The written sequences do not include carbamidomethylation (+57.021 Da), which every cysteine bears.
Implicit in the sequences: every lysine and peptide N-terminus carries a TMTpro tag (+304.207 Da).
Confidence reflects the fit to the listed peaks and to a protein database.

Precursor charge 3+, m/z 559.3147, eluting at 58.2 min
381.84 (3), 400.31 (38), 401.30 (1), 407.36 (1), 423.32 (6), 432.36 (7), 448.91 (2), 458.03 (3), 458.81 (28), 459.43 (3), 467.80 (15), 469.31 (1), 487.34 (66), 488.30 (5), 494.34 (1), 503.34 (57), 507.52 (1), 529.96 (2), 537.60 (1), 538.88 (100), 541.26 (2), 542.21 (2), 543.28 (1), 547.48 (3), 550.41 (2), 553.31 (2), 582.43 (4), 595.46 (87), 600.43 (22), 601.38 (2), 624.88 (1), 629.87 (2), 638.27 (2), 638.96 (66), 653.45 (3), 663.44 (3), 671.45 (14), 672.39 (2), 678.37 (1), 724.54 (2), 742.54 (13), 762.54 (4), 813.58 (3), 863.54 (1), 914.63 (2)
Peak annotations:
y3 +PQR	400.31
y4 +S	487.34
y5 +L	600.43
y6 +A	671.45
y8 +AA	813.58
y9(2+) +T	458.03
b4	663.44
b5 +V	762.54
b7(2+) +TA	467.80
b8(2+) +A	503.34
b9(2+) +A	538.88
b10(2+) +L	595.46
b11(2+) +S	638.96
y5-18	582.43
y6-18	653.45
b7-18(2+)	458.81
b9-18(2+)	529.96
y7 or b13-18(2+)	742.54
y3 13C	401.30
y4 13C	488.30
y5 13C	601.38
y6 13C	672.39
Possible identities: {"DSGVVTAAALSPQR": "99%"}
Modifications: only the fixed ones | Calculated mass: 1674.9225 Da | Precursor mass error: -0.2 ppm | Matched intensity: 91% | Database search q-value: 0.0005 | Observed mass: 1674.922 Da | Residues the ladder does not order: D1-V4, P12-R14

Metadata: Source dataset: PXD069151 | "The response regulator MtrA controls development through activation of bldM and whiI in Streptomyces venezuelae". Organism(s): Streptomyces venezuelae. Sample conditions: strain: NRRL B-65442; material: mycelium from agar colonies; time: 5 days; mixed channels: wild type and mtrA deletion, each on MYM agar and R2YE agar; genome: NZ_CP018074.1. For digestion, trypsin was used. Peptides were fragmented with CID and the spectra were recorded on Orbitrap Eclipse. Fragments were measured at unit resolution, so match them within 0.5 m/z.